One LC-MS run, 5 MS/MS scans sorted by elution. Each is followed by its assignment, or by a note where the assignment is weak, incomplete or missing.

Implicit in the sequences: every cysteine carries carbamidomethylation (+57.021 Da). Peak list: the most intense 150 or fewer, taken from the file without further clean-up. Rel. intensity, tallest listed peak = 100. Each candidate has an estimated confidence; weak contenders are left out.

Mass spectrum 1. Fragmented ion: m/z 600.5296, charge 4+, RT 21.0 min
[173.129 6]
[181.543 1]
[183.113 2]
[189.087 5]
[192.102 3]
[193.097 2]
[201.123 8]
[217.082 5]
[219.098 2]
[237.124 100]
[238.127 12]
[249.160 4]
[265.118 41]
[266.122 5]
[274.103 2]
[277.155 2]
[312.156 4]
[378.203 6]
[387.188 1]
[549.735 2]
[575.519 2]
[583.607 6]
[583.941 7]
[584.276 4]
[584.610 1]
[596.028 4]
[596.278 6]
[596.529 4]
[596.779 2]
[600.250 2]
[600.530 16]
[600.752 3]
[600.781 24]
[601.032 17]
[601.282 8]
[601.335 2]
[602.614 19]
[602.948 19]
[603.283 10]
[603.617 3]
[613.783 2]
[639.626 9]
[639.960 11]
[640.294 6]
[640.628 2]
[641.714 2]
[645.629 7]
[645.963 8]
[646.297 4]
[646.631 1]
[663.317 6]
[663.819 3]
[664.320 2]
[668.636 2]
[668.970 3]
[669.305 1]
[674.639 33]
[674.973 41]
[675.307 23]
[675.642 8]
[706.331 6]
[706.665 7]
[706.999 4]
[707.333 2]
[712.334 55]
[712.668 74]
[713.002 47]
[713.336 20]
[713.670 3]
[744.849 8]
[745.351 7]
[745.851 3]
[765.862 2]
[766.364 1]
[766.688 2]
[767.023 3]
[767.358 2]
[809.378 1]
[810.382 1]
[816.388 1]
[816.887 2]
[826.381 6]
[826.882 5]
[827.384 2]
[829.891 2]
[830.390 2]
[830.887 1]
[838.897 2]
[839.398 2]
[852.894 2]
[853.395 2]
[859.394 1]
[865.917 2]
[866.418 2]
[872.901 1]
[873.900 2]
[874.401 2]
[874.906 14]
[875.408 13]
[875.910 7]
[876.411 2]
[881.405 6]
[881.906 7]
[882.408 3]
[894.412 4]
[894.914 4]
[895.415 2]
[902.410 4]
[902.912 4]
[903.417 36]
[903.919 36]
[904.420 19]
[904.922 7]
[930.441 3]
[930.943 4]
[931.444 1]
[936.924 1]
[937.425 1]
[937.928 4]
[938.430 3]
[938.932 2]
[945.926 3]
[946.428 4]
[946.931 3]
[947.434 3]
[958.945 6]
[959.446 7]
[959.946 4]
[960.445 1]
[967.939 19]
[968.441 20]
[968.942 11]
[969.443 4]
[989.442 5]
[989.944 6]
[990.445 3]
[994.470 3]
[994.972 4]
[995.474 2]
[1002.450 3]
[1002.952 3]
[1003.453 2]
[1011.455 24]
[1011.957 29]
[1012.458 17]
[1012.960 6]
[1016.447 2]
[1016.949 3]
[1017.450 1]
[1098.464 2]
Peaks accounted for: 173.13: LS-CO internal | 183.11: LS-H2O internal | 189.09: ST internal | 201.12: LS internal | 217.08: SE internal | 219.10: y_2 | 237.12: a_2 | 238.13: a_2 iso1 | 249.16: YL-CO internal | 265.12: b_2 | 266.12: b_2 iso1 | 274.10: SEG internal | 277.16: YL internal | 378.20: b_3 | 387.19: LSEG internal | 596.03: precursor-H2O++++ | 596.28: precursor-NH3++++ | 596.53: precursor-NH3++++ iso1 | 596.78: precursor-NH3++++ iso2 | 600.53: precursor++++ | 600.78: precursor++++ iso1 | 601.03: precursor++++ iso2 | 601.28: precursor++++ iso3 | 613.78: y_12++ | 663.32: y_13++ | 663.82: y_13++ iso1 | 664.32: y_13++ iso2 | 744.85: y_14++ | 745.35: y_14++ iso1 | 745.85: y_14++ iso2 | 826.38: y_15++ | 826.88: y_15++ iso1 | 827.38: y_15++ iso2 | 874.91: y_16++ | 875.41: y_16++ iso1 | 875.91: y_16++ iso2 | 876.41: y_16++ iso3 | 894.41: y_17-H2O++ | 894.91: y_17-H2O++ iso1 | 895.42: y_17-H2O++ iso2 | 903.42: y_17++ | 903.92: y_17++ iso1 | 904.42: y_17++ iso2 | 904.92: y_17++ iso3 | 967.94: y_18++ | 968.44: y_18++ iso1 | 968.94: y_18++ iso2 | 969.44: y_18++ iso3 | 1002.45: y_19-H2O++ | 1002.95: y_19-H2O++ iso1 | 1003.45: y_19-H2O++ iso2 | 1011.46: y_19++ | 1011.96: y_19++ iso1 | 1012.46: y_19++ iso2 | 1012.96: y_19++ iso3 | 1098.46: y_11
Sequences that fit: {"TYLSEGPYYVKPVSTTAVEGAE and a calcium ion in place of two protons (+37.947 Da), position not fixed by the fragments": 0.90}
Organism: Homo sapiens

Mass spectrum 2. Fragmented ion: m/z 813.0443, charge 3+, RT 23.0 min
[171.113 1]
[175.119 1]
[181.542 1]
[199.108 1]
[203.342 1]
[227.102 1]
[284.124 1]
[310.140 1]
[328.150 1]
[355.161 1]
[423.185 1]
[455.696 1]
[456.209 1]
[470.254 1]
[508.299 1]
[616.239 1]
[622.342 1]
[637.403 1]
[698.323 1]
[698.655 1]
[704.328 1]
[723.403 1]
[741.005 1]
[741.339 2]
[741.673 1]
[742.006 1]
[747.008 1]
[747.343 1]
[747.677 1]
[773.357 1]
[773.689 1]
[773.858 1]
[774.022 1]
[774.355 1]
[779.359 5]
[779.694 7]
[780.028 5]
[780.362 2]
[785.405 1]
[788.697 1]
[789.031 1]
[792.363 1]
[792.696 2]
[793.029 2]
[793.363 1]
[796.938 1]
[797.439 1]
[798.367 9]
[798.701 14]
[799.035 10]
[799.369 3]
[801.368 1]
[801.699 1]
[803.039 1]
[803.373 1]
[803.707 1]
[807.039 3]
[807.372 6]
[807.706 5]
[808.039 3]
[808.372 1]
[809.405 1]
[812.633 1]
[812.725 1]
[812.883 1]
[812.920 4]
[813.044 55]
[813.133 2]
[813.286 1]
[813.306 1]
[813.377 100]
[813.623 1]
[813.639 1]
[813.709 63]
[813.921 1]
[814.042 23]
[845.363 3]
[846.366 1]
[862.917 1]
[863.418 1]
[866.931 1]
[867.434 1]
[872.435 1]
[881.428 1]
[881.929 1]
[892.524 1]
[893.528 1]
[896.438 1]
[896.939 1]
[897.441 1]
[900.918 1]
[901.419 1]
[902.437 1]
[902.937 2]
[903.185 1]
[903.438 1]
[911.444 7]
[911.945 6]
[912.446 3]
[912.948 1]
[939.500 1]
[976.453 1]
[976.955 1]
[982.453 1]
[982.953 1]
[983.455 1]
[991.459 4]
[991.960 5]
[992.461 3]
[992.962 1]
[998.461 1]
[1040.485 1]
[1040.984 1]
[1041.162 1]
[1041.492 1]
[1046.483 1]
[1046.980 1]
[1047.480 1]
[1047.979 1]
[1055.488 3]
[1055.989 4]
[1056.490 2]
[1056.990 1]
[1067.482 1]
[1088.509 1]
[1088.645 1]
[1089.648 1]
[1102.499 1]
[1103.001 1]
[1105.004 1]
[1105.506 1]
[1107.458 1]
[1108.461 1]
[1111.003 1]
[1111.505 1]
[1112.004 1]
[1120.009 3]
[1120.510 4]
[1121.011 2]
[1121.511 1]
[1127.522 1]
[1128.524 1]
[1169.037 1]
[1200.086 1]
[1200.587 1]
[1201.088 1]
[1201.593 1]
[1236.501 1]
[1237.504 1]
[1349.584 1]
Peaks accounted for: 171.11: a_2 | 175.12: y_1 | 199.11: b_2 | 227.10: PE internal | 310.14: b_3-H2O | 328.15: b_3 | 355.16: PEQ internal | 456.21: b_4 | 508.30: y_4 | 616.24: b_5 | 622.34: y_5 | 747.01: y_19+++ | 747.34: y_19+++ iso1 | 747.68: y_19+++ iso2 | 779.36: y_20+++ | 779.69: y_20+++ iso1 | 780.03: y_20+++ iso2 | 780.36: y_20+++ iso3 | 785.41: y_6 | 807.04: precursor-H2O+++ | 807.37: precursor-NH3+++ | 807.71: precursor-NH3+++ iso1 | 808.04: precursor-NH3+++ iso2 | 808.37: precursor-NH3+++ iso3 | 813.04: precursor+++ | 862.92: y_15++ | 863.42: y_15++ iso1 | 872.44: y_7 | 902.44: y_16-H2O++ | 902.94: y_16-NH3++ | 903.44: y_16-NH3++ iso1 | 911.44: y_16++ | 911.95: y_16++ iso1 | 912.45: y_16++ iso2 | 912.95: y_16++ iso3 | 982.45: y_17-H2O++ | 982.95: y_17-NH3++ | 983.46: y_17-NH3++ iso1 | 991.46: y_17++ | 991.96: y_17++ iso1 | 992.46: y_17++ iso2 | 992.96: y_17++ iso3 | 998.46: b_9 | 1046.48: y_18-H2O++ | 1046.98: y_18-NH3++ | 1047.48: y_18-NH3++ iso1 | 1047.98: y_18-NH3++ iso2 | 1055.49: y_18++ | 1055.99: y_18++ iso1 | 1056.49: y_18++ iso2 | 1056.99: y_18++ iso3 | 1067.48: b_10-H2O | 1111.00: y_19-H2O++ | 1111.51: y_19-H2O++ iso1 | 1112.00: y_19-H2O++ iso2 | 1120.01: y_19++ | 1120.51: y_19++ iso1 | 1121.01: y_19++ iso2 | 1121.51: y_19++ iso3
Sequences that fit: {"TPEQCPSVVSLLSESYNPHVR and a potassium ion in place of a proton (+37.956 Da), position not fixed by the fragments": 0.90}
Organism: Homo sapiens

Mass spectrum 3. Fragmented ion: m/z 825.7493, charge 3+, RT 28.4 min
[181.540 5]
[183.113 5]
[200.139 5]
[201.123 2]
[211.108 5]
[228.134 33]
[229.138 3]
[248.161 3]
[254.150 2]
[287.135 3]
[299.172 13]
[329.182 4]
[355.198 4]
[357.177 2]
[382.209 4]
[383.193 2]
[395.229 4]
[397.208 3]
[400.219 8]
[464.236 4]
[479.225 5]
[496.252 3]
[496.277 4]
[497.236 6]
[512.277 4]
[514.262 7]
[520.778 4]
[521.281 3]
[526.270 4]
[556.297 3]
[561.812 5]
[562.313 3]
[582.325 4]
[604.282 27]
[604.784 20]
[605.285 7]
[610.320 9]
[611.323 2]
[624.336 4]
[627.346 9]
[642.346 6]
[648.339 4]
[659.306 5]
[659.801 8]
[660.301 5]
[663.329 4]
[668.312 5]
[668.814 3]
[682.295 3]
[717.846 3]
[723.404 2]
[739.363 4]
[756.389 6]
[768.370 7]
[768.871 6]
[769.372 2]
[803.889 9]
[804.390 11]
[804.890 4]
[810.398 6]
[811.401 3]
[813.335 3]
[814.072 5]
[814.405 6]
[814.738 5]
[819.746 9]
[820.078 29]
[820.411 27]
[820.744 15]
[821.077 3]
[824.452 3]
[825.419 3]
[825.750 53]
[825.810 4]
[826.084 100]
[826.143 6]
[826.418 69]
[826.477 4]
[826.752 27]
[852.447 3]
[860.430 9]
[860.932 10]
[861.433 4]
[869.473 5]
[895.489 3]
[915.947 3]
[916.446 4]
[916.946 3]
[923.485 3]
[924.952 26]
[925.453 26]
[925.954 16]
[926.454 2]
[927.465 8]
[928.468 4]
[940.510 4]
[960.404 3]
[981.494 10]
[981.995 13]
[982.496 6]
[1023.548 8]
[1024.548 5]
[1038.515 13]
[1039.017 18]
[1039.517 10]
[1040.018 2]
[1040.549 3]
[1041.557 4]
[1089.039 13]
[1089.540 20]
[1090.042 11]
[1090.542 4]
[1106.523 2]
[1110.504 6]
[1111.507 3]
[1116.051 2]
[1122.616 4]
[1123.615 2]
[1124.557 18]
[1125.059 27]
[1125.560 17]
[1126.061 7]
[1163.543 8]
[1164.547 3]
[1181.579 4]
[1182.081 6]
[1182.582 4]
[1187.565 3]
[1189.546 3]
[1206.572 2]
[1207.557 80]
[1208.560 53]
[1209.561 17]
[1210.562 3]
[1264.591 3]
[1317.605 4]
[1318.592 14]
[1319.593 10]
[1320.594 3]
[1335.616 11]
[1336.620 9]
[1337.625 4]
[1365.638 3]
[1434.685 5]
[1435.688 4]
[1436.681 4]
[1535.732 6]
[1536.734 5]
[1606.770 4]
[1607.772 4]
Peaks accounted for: 183.11: TV-H2O internal | 200.14: a_2 | 201.12: TV internal | 211.11: b_2-NH3 | 228.13: b_2 | 229.14: b_2 iso1 | 248.16: y_2 | 287.14: NAT internal | 299.17: b_3 | 329.18: TNI internal | 357.18: NIE internal | 382.21: b_4-H2O | 383.19: b_4-NH3 | 395.23: y_3 | 400.22: b_4 | 496.25: b_5-H2O | 497.24: b_5-NH3 | 514.26: b_5 | 526.27: y_4 | 604.28: y_10++ | 604.78: y_10++ iso1 | 605.29: y_10++ iso2 | 610.32: b_6-NH3 | 611.32: b_6-NH3 iso1 | 627.35: b_6 | 659.31: y_11-H2O++ | 659.80: y_11-NH3++ | 660.30: y_11-NH3++ iso1 | 663.33: y_5 | 668.31: y_11++ | 668.81: y_11++ iso1 | 682.30: PGQN(deam)FH internal | 717.85: y_12++ | 739.36: b_7-NH3 | 756.39: b_7 | 768.37: y_13++ | 768.87: y_13++ iso1 | 769.37: y_13++ iso2 | 803.89: y_14++ | 804.39: y_14++ iso1 | 804.89: y_14++ iso2 | 810.40: y_6 | 811.40: y_6 iso1 | 819.75: precursor-H2O+++ | 820.08: precursor-NH3+++ | 820.41: precursor-NH3+++ iso1 | 820.74: precursor-NH3+++ iso2 | 821.08: precursor-NH3+++ iso3 | 825.75: precursor+++ | 826.08: precursor+++ iso1 | 826.42: precursor+++ iso2 | 826.75: precursor+++ iso3 | 852.45: b_8-NH3 | 860.43: y_15++ | 860.93: y_15++ iso1 | 861.43: y_15++ iso2 | 869.47: b_8 | 915.95: y_16-H2O++ | 916.45: y_16-NH3++ | 916.95: y_16-NH3++ iso1 | 923.49: b_9-NH3 | 924.95: y_16++ | 925.45: y_16++ iso1 | 925.95: y_16++ iso2 | 926.45: y_16++ iso3 | 940.51: b_9 | 981.49: y_17++ | 982.00: y_17++ iso1 | 982.50: y_17++ iso2 | 1023.55: b_10-H2O | 1024.55: b_10-H2O iso1 | 1038.52: y_18++ | 1039.02: y_18++ iso1 | 1039.52: y_18++ iso2 | 1040.02: y_18++ iso3 | 1041.56: b_10 | 1089.04: y_19++ | 1089.54: y_19++ iso1 | 1090.04: y_19++ iso2 | 1090.54: y_19++ iso3 | 1110.50: y_9 | 1111.51: y_9 iso1 | 1116.05: y_20-NH3++ | 1122.62: b_11-H2O | 1123.62: b_11-H2O iso1 | 1124.56: y_20++ | 1125.06: y_20++ iso1 | 1125.56: y_20++ iso2 | 1126.06: y_20++ iso3 | 1181.58: y_21++ | 1182.08: y_21++ iso1 | 1182.58: y_21++ iso2 | 1189.55: y_10-H2O | 1207.56: y_10 | 1208.56: y_10 iso1 | 1209.56: y_10 iso2 | 1210.56: y_10 iso3 | 1317.61: y_11-H2O | 1318.59: y_11-NH3 | 1319.59: y_11-NH3 iso1 | 1320.59: y_11-NH3 iso2 | 1335.62: y_11 | 1336.62: y_11 iso1 | 1337.63: y_11 iso2 | 1434.69: y_12 | 1435.69: y_12 iso1 | 1436.68: y_12 iso2 | 1535.73: y_13 | 1536.73: y_13 iso1 | 1606.77: y_14 | 1607.77: y_14 iso1
Sequences that fit: {"LNATNIELATVQPGQN(deam)FHMFTK": 0.75, "LNATNIELATVQPGQ(deam)NFHMFTK": 0.25}
Same sequence; the site is what is uncertain.
Organism: Homo sapiens

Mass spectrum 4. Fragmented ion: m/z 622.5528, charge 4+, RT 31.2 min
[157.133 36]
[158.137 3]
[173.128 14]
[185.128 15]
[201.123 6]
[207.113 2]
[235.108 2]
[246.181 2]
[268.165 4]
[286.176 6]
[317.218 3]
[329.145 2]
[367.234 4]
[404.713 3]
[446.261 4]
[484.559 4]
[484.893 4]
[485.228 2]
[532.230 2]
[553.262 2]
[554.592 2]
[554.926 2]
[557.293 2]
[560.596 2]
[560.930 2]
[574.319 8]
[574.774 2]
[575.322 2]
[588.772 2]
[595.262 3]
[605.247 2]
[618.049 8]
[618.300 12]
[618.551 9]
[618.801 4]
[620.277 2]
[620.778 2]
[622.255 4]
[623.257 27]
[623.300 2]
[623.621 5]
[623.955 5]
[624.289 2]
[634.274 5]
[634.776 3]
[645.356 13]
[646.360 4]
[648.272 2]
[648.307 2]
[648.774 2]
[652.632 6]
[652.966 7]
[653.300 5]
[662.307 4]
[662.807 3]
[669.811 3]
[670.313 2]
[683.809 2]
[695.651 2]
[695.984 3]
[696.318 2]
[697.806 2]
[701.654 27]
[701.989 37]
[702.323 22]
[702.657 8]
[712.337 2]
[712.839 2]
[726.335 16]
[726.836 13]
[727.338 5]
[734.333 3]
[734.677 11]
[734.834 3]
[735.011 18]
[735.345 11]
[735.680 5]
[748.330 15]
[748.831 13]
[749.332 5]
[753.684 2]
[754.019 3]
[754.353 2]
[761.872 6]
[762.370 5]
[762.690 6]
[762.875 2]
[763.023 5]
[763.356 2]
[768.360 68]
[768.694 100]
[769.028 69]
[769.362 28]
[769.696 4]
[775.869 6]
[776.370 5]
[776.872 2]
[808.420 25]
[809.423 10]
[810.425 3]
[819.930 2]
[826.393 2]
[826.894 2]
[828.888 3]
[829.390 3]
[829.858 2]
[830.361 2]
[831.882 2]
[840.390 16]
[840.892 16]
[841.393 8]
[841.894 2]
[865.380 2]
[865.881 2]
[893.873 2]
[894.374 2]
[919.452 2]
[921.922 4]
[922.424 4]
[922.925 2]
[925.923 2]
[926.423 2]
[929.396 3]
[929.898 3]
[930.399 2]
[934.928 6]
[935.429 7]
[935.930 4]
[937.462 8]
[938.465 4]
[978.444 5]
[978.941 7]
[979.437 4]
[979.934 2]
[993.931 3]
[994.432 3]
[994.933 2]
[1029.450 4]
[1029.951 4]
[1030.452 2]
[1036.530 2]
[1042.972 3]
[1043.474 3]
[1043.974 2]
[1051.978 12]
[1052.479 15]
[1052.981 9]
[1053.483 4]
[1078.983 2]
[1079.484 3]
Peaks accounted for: no ion series assigned
Sequences that fit: no confident match

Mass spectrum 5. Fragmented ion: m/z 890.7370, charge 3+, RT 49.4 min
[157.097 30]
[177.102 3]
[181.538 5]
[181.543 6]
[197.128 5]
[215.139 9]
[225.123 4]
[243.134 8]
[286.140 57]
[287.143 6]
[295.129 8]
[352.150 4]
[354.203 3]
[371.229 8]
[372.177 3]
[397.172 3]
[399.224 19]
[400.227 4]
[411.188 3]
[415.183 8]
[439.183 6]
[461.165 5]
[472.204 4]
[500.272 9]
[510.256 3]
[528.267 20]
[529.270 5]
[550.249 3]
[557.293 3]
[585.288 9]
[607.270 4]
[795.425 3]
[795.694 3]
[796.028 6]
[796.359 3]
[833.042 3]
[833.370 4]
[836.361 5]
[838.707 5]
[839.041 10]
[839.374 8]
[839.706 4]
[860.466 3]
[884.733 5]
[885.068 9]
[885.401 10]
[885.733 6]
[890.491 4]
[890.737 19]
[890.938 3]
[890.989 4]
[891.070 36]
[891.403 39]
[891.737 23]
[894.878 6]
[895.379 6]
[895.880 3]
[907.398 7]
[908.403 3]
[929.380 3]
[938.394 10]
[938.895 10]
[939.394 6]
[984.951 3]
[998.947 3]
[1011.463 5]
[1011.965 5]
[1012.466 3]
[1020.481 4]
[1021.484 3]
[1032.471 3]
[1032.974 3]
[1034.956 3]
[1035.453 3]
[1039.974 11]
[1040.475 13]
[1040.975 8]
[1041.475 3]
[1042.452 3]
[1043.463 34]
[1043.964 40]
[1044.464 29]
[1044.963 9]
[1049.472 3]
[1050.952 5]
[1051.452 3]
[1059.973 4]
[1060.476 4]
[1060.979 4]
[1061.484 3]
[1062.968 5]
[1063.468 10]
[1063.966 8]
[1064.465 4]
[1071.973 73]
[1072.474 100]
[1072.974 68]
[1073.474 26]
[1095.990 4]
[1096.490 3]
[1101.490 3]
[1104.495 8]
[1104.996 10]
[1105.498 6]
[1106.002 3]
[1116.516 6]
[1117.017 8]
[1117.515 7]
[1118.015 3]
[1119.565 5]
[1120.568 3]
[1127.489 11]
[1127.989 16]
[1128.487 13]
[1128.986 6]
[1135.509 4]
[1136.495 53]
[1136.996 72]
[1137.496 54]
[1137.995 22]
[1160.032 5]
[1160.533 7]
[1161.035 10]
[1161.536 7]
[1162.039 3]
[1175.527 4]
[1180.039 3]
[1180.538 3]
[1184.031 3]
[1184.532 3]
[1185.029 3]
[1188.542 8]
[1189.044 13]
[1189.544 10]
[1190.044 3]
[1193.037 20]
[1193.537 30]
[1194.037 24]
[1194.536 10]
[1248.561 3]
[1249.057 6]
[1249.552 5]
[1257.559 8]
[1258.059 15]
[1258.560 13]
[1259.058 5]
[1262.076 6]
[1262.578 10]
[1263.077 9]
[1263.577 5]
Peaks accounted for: no ion series assigned
Sequences that fit: no reliable match

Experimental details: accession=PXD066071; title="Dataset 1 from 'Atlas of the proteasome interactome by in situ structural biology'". Sample source (organism): Homo sapiens. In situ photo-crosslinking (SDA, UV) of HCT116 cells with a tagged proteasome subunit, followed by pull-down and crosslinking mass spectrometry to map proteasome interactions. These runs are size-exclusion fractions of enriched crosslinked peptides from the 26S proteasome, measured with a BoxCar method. Sample details: treatment: in situ SDA crosslinking with UV; fraction: SEC fraction 6. The peptides result from digestion with trypsin. Acquisition instrument: Orbitrap Eclipse.